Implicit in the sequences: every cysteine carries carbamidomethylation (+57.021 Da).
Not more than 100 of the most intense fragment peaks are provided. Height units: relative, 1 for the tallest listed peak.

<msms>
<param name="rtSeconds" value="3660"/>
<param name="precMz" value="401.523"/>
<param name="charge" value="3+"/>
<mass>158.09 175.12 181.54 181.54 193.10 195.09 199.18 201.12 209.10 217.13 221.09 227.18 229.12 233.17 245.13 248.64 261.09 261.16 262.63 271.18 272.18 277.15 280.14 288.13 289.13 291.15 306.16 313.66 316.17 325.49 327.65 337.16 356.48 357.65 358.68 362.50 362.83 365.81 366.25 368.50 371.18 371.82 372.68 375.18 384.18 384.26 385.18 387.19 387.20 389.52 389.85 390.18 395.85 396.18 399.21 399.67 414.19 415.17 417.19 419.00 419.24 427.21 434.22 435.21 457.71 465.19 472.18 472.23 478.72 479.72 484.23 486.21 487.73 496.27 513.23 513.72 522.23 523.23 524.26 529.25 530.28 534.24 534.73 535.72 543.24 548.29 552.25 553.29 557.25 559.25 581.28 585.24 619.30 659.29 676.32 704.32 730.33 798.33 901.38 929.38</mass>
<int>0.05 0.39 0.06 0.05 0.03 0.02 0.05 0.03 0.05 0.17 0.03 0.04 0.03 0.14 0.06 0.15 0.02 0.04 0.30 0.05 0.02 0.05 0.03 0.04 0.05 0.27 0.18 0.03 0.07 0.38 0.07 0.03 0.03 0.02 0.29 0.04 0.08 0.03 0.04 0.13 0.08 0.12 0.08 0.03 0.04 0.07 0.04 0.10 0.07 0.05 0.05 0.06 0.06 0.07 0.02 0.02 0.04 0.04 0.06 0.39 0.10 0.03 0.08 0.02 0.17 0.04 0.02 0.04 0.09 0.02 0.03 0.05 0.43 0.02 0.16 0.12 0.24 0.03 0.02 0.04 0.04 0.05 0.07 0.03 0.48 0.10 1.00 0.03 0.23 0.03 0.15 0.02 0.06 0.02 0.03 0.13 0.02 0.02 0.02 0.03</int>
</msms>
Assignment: VEFILEQMR and a calcium ion in place of two protons (+37.947 Da), position not fixed by the fragments
Confidence: probable
Alternative assignments: nothing close
Source protein: 26S proteasome non-ATPase regulatory subunit 12 (PSMD12, O00232)
Location: 183-191
Protein's organism: Homo sapiens
Neutral mass: 1201.547 Da
Assignments: 175.12 -> y1, 306.16 -> y2, 434.22 -> y3, 357.65 -> y5^2+, 414.19 -> y6^2+, 487.73 -> y7^2+, 325.49 -> y7^3+, 552.25 -> y8^2+, 368.50 -> y8^3+, 229.12 -> b2, 158.09 -> y1-NH3, 289.13 -> y2-NH3, 417.19 -> y3-NH3, 478.72 -> y7-H2O^2+, 543.24 -> y8-H2O^2+, 201.12 -> a2, 395.85 -> prec-NH3^3+, 396.18 -> prec-NH3^3+ isotope

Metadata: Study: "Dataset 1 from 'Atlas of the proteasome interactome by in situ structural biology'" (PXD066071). The sample was sourced from Homo sapiens. Recorded for this sample: treatment: in situ SDA crosslinking with UV; fraction: SEC fraction 10. Proteolytic enzyme: trypsin. For these measurements the instrument was Orbitrap Eclipse.